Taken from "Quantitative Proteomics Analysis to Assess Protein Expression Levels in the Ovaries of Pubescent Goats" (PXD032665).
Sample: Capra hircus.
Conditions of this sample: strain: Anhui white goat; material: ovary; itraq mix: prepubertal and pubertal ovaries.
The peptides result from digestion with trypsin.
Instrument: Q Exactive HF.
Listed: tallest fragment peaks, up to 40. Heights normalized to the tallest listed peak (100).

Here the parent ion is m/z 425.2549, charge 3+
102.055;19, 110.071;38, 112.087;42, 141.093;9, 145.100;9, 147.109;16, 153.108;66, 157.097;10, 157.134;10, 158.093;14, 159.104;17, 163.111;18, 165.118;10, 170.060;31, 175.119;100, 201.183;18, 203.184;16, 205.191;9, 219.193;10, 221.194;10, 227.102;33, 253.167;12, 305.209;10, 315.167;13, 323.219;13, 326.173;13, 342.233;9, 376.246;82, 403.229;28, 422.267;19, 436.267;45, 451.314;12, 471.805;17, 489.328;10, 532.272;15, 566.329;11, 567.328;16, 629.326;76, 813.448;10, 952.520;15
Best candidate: [+304.2054]-ALRPEVER 0.99
Calculated mass: 1272.7457 Da; Precursor mass error: -2.2 ppm; Explained intensity: 53%; Bond coverage: 6 of 7; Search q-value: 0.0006; Order taken from the database: V6-E7
Peak labels:
| m/z | ion |
|---|---|
| 175.119 | y1 |
| 376.246 | b1 |
| 629.326 | y5 |
| 436.267 | b5++ |
| 112.087 | imm R-NH3 |
| 227.102 | internal PE |
| 403.229 | y3 |
| 102.055 | imm E |
| 532.272 | y4 |
| 158.093 | y1-NH3 |
| 315.167 | y5++ |
| 323.219 | b3++ |
| 489.328 | b2 |